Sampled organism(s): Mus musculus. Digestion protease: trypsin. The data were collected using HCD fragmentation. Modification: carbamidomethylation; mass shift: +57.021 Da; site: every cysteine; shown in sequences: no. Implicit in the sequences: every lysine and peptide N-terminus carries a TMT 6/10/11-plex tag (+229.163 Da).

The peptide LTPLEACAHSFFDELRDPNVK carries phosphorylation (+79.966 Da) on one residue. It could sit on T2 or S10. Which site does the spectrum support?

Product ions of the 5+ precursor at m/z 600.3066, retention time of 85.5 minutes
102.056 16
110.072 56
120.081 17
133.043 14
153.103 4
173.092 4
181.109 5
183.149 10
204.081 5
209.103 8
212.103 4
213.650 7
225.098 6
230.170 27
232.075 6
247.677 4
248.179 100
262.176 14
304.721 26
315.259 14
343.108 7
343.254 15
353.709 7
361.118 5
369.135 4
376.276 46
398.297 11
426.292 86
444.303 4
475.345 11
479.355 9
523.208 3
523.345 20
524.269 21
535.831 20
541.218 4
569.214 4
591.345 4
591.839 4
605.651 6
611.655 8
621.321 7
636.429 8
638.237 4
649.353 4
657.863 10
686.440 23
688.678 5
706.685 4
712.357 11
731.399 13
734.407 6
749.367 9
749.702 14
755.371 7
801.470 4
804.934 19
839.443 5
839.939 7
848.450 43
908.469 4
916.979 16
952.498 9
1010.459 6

With the modification at T2, the peptide reads LT(ph)PLEACAHSFFDELRDPNVK. The site that agrees with b2+ at 524.269, y12++ at 848.450 and y13++ at 916.979 is T2 and not S10.

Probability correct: 99%
Fragment ions: 102.056 is immonium E; 110.072 is immonium H; 120.081 is immonium F; 133.043 is immonium C(cam); 181.109 is internal AH-CO; 204.081 is internal AC-CO; 209.103 is internal AH; 212.103 is internal PN; 225.098 is internal HS; 230.170 is whole tag; 232.075 is internal AC; 315.259 is a1+; 343.108 is internal EAC-H2O; 343.254 is b1+; 361.118 is internal EAC; 369.135 is internal CAH; 376.276 is y1+; 426.292 is b2-H3PO4+; 475.345 is y2+; 523.345 is b3-H3PO4+; 524.269 is b2+; 535.831 is y7++; 591.345 is y8-H2O++; 591.839 is y8-NH3++; 611.655 is y13+++; 621.321 is b3+; 636.429 is b4-H3PO4+; 649.353 is y9-NH3++; 657.863 is y9++; 686.440 is y4+; 688.678 is y15+++; 712.357 is y16+++; 731.399 is y10++; 734.407 is b4+; 755.371 is y17+++; 801.470 is y5+; 804.934 is y11++; 839.443 is y12-H2O++; 839.939 is y12-NH3++; 848.450 is y12++; 908.469 is y13-NH3++; 916.979 is y13++; 952.498 is y14++